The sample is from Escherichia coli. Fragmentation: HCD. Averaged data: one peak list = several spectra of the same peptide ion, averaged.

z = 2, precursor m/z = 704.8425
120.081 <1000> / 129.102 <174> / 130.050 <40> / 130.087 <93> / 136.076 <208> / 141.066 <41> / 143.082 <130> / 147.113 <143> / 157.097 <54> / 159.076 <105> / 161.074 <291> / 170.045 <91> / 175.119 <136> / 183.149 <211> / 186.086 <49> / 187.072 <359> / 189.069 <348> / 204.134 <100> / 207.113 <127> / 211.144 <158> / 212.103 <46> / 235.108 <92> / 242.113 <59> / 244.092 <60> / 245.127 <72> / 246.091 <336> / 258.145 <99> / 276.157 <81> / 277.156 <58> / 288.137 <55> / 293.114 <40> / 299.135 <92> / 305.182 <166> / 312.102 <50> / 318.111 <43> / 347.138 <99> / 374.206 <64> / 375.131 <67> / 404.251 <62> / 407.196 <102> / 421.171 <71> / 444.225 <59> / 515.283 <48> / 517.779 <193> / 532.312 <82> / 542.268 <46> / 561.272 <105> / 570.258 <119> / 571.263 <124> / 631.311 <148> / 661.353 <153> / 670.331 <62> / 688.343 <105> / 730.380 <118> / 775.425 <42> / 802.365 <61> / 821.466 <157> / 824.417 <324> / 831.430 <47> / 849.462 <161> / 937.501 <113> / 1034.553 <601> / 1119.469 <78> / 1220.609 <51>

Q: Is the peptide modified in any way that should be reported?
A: No, there is none to report.

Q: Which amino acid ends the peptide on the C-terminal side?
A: Lysine [K].

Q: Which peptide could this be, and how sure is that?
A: {"GMGEPLYEQVTGK": "confident"}

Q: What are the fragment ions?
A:
ion	m/z
y1-H2O	129.102
y1-NH3	130.087
imm(Y)	136.076
y1	147.113
a2	161.074
b2	189.069
y2	204.134
b3	246.091
VTG internal	258.145
y3	305.182
MGE internal	318.111
a4	347.138
PLY internal	374.206
b4	375.131
y4	404.251
YEQ internal	421.171
y5-NH3	515.283
y9++	517.779
y5	532.312
PLYEQ internal	631.311
y6	661.353
PLYEQV internal	730.380
y7	824.417
y8	937.501
y9	1034.553
y11	1220.609

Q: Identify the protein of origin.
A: Bifunctional protein PutA (putA, P09546), residues 515 to 527.